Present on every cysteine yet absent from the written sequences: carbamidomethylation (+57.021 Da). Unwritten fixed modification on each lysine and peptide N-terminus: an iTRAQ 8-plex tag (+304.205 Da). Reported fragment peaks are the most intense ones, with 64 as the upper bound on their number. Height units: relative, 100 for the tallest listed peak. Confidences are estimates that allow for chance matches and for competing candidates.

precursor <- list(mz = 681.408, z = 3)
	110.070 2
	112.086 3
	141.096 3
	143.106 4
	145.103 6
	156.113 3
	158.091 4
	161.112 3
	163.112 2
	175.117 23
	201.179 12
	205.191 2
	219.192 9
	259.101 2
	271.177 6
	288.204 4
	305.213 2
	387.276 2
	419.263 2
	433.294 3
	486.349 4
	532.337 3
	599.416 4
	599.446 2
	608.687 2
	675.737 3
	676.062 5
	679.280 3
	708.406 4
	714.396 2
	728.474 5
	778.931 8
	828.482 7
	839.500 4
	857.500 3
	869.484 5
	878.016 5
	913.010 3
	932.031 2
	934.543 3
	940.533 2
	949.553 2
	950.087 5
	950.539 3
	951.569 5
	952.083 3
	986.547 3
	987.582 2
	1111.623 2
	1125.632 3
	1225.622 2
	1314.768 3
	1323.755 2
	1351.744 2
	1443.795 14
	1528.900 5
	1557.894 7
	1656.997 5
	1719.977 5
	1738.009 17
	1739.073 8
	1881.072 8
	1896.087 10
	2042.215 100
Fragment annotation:
y1 175.117
y2 288.204
y3 387.276
y4 486.349
y5 599.416
y6 728.474
y7 857.500
y8 986.547
b5 1314.768
b6 1443.795
b8 2+ 828.482
b9 2+ 878.016
b10 2+ 934.543
y1-NH3 158.091
y2-NH3 271.177
y7-H2O 839.500
y9-NH3 1125.632
b9-NH3 1738.009
parent-NH3 3+ 675.737
parent 2042.215
R-NH3 immonium 112.086
whole tag 305.213
Potential peptides:
  KYREEELVVLR (very high)
Modified residues: only the fixed ones; Intensity explained: 56%; Cleavages seen: 8 of 10; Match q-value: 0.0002; Protein match: Lipoxygenase (Ahy_A09g045482, A0A445BMH6); Position in protein: 188-198; Taxon: Arachis hypogaea; Neutral mass: 2041.202 Da; Order taken from the database: K1-R3

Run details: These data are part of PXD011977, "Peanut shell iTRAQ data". The specimen is from Arachis hypogaea. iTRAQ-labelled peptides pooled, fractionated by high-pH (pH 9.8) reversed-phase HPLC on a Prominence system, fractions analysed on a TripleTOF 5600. Sample details: run type: fraction series; material: shell; extract: high-pH reversed-phase peptide fraction; itraq channels: mixed treatment conditions. Protein cleavage by trypsin. The experiment used TripleTOF 5600 as its mass spectrometer.